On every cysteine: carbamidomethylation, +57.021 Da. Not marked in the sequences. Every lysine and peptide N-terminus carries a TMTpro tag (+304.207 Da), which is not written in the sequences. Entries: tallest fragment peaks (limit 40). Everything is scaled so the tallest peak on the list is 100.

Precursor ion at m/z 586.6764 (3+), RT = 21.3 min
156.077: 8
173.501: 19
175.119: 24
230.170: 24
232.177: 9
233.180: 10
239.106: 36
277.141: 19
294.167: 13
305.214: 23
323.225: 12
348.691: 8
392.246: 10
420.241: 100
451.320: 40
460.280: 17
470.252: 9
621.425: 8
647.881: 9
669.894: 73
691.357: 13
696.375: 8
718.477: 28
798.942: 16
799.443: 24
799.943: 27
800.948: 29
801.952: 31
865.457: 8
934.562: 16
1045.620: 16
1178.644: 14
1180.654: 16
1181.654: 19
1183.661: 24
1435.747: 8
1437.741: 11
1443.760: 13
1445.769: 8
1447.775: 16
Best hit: DHRPETPGIK
Estimated probability: 99%
Mods: only the fixed ones | Calculated monoisotopic mass: 1757.0081 Da | Error: -0.4 ppm | Share of listed intensity explained: 40% | Bonds covered: 6 of 9 | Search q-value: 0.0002 | From protein: Pleckstrin and Sec7 domain containing 3 (Psd3, A0A8I5Y8H6) | Measured neutral mass: 1757.007 Da
Peak annotations:
305.21 → tag ion
348.69 → b3-NH3++
392.25 → a1
420.24 → b1
451.32 → y1
470.25 → b5++
621.43 → y3
669.89 → y9++
696.38 → b3-NH3
718.48 → y4
1045.62 → y7

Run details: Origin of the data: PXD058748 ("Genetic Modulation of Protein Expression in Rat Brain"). The sample was sourced from Rattus norvegicus. Sample conditions: material: whole brain. The peptides come from proteins digested with trypsin. How were the spectra acquired? On Orbitrap Fusion, using HCD.